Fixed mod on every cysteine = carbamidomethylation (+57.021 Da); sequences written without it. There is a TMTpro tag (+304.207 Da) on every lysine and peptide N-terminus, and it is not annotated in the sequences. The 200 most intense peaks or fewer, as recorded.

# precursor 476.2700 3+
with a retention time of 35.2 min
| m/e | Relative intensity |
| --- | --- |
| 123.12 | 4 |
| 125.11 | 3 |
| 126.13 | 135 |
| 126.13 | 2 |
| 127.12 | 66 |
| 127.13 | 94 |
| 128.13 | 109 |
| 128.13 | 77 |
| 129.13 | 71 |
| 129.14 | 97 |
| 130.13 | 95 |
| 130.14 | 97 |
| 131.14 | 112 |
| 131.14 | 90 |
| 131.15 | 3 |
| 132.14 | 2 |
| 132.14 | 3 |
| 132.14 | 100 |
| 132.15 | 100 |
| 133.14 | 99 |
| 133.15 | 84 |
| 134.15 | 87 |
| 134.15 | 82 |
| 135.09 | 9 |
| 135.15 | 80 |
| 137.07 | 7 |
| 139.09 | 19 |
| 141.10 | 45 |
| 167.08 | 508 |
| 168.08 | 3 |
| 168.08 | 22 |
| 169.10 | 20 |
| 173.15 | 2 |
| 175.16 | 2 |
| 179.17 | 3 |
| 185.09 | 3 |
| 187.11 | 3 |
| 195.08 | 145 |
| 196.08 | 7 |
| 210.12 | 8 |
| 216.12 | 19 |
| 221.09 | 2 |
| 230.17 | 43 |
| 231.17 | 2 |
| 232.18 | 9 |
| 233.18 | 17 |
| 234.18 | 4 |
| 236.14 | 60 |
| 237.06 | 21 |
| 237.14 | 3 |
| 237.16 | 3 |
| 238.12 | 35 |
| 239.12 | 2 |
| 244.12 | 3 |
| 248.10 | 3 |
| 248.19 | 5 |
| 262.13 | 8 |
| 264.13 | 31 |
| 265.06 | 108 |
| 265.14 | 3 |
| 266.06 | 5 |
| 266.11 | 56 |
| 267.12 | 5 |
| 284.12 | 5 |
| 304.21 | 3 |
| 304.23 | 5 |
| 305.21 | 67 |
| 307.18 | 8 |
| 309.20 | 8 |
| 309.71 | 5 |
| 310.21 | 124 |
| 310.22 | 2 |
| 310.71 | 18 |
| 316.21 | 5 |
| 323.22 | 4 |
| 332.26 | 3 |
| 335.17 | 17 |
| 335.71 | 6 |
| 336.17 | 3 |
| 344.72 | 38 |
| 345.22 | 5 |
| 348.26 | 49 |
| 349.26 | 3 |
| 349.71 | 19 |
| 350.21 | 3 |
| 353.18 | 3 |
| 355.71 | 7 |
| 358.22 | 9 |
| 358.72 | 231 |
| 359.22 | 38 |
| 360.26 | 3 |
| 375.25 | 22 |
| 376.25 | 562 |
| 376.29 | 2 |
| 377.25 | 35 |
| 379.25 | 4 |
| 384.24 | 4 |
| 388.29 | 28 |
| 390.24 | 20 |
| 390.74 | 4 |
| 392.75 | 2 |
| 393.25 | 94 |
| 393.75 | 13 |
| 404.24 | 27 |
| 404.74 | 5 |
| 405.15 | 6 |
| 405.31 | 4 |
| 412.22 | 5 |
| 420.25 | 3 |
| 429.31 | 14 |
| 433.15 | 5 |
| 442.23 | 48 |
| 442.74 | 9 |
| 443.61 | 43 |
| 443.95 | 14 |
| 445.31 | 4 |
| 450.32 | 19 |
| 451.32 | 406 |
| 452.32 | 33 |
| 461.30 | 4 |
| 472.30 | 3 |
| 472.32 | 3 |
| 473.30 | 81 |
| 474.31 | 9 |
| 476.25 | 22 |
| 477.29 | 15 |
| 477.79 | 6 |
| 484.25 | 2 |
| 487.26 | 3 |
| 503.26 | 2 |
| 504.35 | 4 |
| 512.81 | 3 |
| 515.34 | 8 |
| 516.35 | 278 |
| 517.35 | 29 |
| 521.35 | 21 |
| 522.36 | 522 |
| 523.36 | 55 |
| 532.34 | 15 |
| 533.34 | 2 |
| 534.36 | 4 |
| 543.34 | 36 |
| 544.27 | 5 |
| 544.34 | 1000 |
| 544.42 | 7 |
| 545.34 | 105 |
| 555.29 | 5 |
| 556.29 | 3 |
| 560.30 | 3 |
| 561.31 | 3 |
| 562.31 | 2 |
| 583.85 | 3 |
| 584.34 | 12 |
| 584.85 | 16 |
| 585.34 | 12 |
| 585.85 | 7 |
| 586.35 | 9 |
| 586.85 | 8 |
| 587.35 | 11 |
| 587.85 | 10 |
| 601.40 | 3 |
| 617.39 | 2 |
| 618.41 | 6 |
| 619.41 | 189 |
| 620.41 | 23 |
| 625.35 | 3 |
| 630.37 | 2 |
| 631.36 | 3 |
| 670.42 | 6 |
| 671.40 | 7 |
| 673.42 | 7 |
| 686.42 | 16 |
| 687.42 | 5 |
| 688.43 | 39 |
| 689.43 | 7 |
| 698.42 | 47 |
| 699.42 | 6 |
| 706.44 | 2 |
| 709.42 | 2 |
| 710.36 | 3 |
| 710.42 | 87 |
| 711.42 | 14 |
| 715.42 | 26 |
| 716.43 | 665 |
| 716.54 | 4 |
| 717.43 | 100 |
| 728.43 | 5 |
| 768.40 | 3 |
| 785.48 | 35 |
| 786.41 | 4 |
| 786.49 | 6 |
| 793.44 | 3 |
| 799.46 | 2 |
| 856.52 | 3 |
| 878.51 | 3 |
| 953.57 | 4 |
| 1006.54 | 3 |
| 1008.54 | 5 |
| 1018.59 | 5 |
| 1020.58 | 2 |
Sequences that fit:
1. APAPS(+79.97)PAK (confident)
Mods: phosphorylation on S5 | Molecular formula: C49[13C]14H106N11[15N]4O19P | Theoretical neutral mass: 1425.7878 Da | Precursor error: +0.3 ppm | Cleavages seen: 7 of 7 | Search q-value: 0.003 | Protein match: Paralemmin-1 (PALM, O75781) | Measured neutral mass: 1425.788 Da | Residues the ladder does not order: none
Ions assigned:
| m/z | ion |
|---|---|
| 451.32 | y1 |
| 522.36 | y2 |
| 619.41 | y3 |
| 310.21 | y3^2+ |
| 786.41 | y4 |
| 442.23 | y5^2+ |
| 376.25 | b1 |
| 473.30 | b2 |
| 544.34 | b3 |
| 504.35 | y2-H2O |
| 601.40 | y3-H2O |
| 688.43 | y4-H3PO4 |
| 768.40 | y4-H2O |
| 344.72 | y4-H3PO4^2+ |
| 785.48 | y5-H3PO4 |
| 393.25 | y5-H3PO4^2+ |
| 856.52 | y6-H3PO4 |
| 953.57 | y7-H3PO4 |
| 710.42 | b5-H3PO4 |
| 878.51 | b7-H3PO4 |
| 348.26 | a1 |
| 445.31 | a2 |
| 516.35 | a3 |
| 443.61 | precursor-H3PO4^3+ |
| 141.10 | int PA-CO |
| 169.10 | int PA |
| 237.06 | int PS(+79.97)-CO |
| 265.06 | int PS(+79.97) |
| 433.15 | int PAPS(+79.97) |
| 305.21 | tag ion |
| 126.13 | reporter ion |
| 126.13 | reporter ion |
| 127.12 | reporter ion |
| 127.13 | reporter ion |
| 128.13 | reporter ion |
| 128.13 | reporter ion |
| 129.13 | reporter ion |
| 129.14 | reporter ion |
| 130.13 | reporter ion |
| 130.14 | reporter ion |
| 131.14 | reporter ion |
| 131.14 | reporter ion |
| 131.15 | reporter ion |
| 132.14 | reporter ion |
| 132.14 | reporter ion |
| 132.14 | reporter ion |
| 132.15 | reporter ion |
| 133.14 | reporter ion |
| 133.15 | reporter ion |
| 134.15 | reporter ion |
| 134.15 | reporter ion |
| 135.15 | reporter ion |
| 266.06 | int PS(+79.97) isotope |
| 310.71 | y3^2+ isotope |
| 345.22 | y4-H3PO4^2+ isotope |
| 349.26 | a1 isotope |
| 377.25 | b1 isotope |
| 393.75 | y5-H3PO4^2+ isotope |
| 442.74 | y5^2+ isotope |
| 443.95 | precursor-H3PO4^3+ isotope |
| 452.32 | y1 isotope |
| 474.31 | b2 isotope |
| 517.35 | a3 isotope |
| 523.36 | y2 isotope |
| 545.34 | b3 isotope |
| 620.41 | y3 isotope |
| 689.43 | y4-H3PO4 isotope |
| 711.42 | b5-H3PO4 isotope |
| 786.49 | y5-H3PO4 isotope |

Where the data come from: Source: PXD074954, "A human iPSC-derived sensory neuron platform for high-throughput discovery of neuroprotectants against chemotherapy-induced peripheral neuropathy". Source species: Homo sapiens. Recorded for this sample: run type: fraction series; extract: Fe-NTA phosphopeptide enrichment; fraction: 11. Protease: trypsin. The peptide ions were fragmented by HCD; the mass spectrometer was Orbitrap Ascend.